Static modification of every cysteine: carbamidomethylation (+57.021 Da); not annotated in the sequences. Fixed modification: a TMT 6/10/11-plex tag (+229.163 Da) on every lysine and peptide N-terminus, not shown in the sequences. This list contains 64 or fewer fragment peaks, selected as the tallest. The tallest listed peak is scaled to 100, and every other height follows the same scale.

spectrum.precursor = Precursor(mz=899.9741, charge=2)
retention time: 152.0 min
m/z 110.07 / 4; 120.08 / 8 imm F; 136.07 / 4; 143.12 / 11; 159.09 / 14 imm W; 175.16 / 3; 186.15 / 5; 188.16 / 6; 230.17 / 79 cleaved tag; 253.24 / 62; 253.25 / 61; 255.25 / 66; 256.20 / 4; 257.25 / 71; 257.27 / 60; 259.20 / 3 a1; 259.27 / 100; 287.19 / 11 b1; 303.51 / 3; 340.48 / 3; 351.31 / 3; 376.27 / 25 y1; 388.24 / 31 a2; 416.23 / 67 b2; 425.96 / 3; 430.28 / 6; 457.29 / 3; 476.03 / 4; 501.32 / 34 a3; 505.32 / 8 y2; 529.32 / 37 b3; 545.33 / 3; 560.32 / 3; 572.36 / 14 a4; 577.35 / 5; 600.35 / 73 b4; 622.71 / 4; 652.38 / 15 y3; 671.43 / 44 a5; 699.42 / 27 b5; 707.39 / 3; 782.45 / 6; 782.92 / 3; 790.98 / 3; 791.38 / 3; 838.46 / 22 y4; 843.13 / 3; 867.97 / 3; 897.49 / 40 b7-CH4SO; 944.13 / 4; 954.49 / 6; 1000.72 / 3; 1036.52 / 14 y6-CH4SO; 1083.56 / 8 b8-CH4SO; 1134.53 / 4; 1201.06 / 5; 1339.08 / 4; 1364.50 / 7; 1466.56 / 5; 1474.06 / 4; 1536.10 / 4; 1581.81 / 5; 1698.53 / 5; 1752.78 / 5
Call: GEIAVM[+15.9949]DWFEK
Confidence: almost certain, 99%
Other candidates: -
Calculated monoisotopic mass: 1797.9377 Da
Intensity explained: 50%
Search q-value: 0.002
Neutral mass: 1797.934 Da
Order taken from the database: M6-D7

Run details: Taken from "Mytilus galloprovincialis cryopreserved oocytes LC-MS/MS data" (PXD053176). Organism: Mytilus galloprovincialis. Sample details: material: oocytes; multiplexed conditions: seawater control, DMSO 1.5 M, ethylene glycol 1.5 M, each cryoprotectant with flash freezing or monitored slow freezing; fraction: 5. Proteolysis: trypsin. Mass spectrometer used: LTQ Orbitrap Elite.